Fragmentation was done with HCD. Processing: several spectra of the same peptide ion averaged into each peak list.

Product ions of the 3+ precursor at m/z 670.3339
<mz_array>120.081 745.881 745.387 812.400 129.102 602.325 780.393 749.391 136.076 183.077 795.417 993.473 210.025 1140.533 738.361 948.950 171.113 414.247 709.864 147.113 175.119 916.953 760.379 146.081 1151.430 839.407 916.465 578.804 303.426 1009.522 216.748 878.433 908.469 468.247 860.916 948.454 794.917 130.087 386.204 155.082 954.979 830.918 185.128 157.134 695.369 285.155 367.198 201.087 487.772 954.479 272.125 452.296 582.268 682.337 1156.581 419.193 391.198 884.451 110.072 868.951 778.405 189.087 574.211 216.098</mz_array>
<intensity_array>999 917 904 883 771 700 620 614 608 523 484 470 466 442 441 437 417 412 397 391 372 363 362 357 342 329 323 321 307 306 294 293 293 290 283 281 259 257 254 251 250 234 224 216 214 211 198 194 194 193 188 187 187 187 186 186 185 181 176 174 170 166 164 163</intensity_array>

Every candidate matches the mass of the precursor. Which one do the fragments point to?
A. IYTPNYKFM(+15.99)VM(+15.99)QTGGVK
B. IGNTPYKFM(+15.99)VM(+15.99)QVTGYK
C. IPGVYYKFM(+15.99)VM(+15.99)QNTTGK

Answer: B

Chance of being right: 99%
Matched peaks:
m/z 147.11: y1 +K
m/z 367.20: y3 +GY
m/z 468.25: y4 +T
m/z 695.37: y6 +QV
m/z 682.34: y11^2
m/z 812.40: y13^2 +PY
m/z 948.45: y16^2 +GNT
m/z 171.11: b2 +IG
m/z 285.16: b3 +N
m/z 386.20: b4 +T
m/z 129.10: y1-H2O
m/z 130.09: y1-NH3
m/z 778.41: y7-CH4SO
m/z 780.39: y13-CH4SO^2
m/z 916.47: y16-CH4SO^2
m/z 120.08: imm(F)
m/z 136.08: imm(Y)
m/z 916.95: y16-CH4SO^2 13C
m/z 948.95: y16^2 13C